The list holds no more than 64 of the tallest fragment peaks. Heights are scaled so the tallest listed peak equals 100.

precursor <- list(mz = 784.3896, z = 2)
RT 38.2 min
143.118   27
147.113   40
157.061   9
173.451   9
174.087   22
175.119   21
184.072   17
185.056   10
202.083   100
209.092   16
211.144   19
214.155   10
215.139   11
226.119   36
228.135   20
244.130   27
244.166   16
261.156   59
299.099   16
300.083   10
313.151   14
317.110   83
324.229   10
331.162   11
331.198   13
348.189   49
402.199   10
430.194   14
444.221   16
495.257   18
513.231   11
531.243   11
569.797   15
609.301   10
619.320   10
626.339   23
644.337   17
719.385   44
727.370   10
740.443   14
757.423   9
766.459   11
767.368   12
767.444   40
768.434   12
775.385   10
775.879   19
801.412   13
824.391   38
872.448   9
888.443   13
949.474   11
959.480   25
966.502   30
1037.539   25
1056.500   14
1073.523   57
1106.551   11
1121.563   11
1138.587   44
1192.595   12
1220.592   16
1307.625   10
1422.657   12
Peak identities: 147.11 y1 | 174.09 a2 | 184.07 b2-18 | 185.06 b2-17 | 202.08 b2 | 214.16 int AK(me) | 215.14 int IT | 244.13 y2-17 | 261.16 y2 | 299.10 b3-18 | 300.08 b3-17 | 317.11 b3 | 331.16 y3-17 | 348.19 y3 | 402.20 a4 | 430.19 b4 | 495.26 y4 | 513.23 b5-18 | 531.24 b5 | 569.80 y11^2+ | 609.30 y5 | 626.34 y12^2+ | 727.37 y14^2+ | 767.37 y7 | 775.39 precursor-18^2+ | 775.88 precursor-17^2+ | 801.41 b8 | 824.39 y8 | 888.44 b9 | 949.47 y9-17 | 959.48 b10 | 966.50 y9 | 1037.54 y10 | 1056.50 b11-17 | 1073.52 b11 | 1121.56 y11-17 | 1138.59 y11 | 1192.60 a12 | 1220.59 b12 | 1307.63 b13
Best match: NSDITAK(me)GSANFSNK (probable)
Molecular formula: C65H106N20O25
Theoretical neutral mass: 1566.7638 Da
Precursor error: +0.5 ppm
Share of listed intensity explained: 69%
Backbone bonds with an ion: 14 of 14
Protein: Outer membrane autotransporter barrel domain protein (HMPREF0397_0489, D5RBA4)
Organism: Fusobacterium nucleatum
Measured neutral mass: 1566.765 Da
Order not shown by the fragments: none

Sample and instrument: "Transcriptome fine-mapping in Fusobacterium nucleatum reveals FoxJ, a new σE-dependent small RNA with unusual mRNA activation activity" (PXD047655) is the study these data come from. Sample species: Fusobacterium nucleatum subsp. nucleatum ATCC 23726. Experimental condition: strain: ATCC 23726; material: cells; genome: NZ_CP028109.1. Proteolytic enzyme: trypsin. Which instrument and fragmentation? Orbitrap Fusion and HCD.